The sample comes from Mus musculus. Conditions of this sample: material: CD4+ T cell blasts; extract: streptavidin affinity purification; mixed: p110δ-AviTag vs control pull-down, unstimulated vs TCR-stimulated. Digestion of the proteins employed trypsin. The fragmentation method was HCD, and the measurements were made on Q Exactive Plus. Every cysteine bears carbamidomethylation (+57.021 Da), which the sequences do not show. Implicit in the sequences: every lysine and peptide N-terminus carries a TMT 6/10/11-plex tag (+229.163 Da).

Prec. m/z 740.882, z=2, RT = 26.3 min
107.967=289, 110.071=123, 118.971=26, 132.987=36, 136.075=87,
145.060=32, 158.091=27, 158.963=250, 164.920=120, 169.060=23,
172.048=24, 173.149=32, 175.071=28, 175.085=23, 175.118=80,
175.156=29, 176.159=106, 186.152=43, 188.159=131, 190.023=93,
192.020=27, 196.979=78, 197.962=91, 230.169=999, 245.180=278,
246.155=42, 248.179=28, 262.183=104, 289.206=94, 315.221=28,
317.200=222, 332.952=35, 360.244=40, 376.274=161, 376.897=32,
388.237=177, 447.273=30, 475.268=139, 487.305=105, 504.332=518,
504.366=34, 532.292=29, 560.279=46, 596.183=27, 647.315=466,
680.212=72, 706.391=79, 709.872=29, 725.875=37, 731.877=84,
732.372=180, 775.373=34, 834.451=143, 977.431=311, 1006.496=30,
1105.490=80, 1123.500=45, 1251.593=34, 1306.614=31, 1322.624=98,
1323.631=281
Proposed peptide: SASGDQSDQK
Estimated confidence: 99%
Not ruled out: none in contention
Modified residues: only the fixed ones | Elemental formula: C54[13C]8H103N15[15N]2O24 | Bonds covered: 8 of 9 | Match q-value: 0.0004 | Source protein: Prolyl 4-hydroxylase subunit alpha-1 (P4ha1, Q60715) | Location: 261-270 | Species: Mus musculus | Order taken from the database: S7-D8
Peak assignments: 145.060 is internal SG, 230.169 is whole tag, 289.206 is a1, 317.200 is b1, 360.244 is a2, 376.274 is y1, 388.237 is b2, 447.273 is a3, 475.268 is b3, 487.305 is y2-NH3, 504.332 is y2, 532.292 is b4, 647.315 is b5, 706.391 is y4, 731.877 is precursor-H2O++, 732.372 is precursor-NH3++, 775.373 is b6, 834.451 is y5, 977.431 is b8, 1006.496 is y7, 1105.490 is b9